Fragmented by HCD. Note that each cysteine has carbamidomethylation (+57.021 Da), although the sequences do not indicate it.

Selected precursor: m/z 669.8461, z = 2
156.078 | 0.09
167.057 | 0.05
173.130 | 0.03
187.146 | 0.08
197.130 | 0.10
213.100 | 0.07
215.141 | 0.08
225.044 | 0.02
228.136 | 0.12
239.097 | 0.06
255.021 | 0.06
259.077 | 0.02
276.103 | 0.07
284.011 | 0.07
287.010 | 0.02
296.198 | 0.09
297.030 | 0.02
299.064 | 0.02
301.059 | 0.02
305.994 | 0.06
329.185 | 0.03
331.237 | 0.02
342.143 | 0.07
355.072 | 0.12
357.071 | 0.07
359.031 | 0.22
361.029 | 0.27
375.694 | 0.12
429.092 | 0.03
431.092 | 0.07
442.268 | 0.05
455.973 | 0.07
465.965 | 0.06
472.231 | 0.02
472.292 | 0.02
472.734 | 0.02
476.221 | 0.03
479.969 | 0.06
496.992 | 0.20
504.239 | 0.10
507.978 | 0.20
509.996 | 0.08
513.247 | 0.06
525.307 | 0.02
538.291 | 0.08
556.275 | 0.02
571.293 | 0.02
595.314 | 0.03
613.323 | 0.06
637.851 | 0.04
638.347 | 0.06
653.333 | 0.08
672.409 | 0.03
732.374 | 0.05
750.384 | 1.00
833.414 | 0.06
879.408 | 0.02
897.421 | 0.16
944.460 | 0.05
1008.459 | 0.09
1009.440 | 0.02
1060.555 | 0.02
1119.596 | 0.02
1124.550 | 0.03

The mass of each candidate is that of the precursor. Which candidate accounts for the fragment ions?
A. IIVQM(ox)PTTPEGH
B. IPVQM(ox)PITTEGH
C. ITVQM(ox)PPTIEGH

ITVQM(ox)PPTIEGH, choice C. b and y ions matched: 3 for A, 3 for B and 12 for C.

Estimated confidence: secure
Labelled peaks: 156.078 is y1 +H | 213.100 is y2 +G | 342.143 is y3 +E | 556.275 is y5 +TI | 653.333 is y6 +P | 750.384 is y7 +P | 375.694 is y7++ | 897.421 is y8 +M(ox) | 513.247 is y9++ +Q | 1124.550 is y10 +V | 215.141 is b2 +IT | 442.268 is b4 +VQ | 732.374 is y7-H2O | 879.408 is y8-H2O | 1008.459 is y9-NH3 | 504.239 is y9-H2O++ | 1060.555 is y10-CH4SO | 197.130 is b2-H2O | 296.198 is b3-H2O | 525.307 is b5-CH4SO | 571.293 is b5-H2O | 187.146 is a2 | 228.136 is internal VQ | 276.103 is internal QM(ox) | 329.185 is internal TVQ | 476.221 is internal TVQM(ox) | 538.291 is internal PPTIE | 595.314 is internal PPTIEG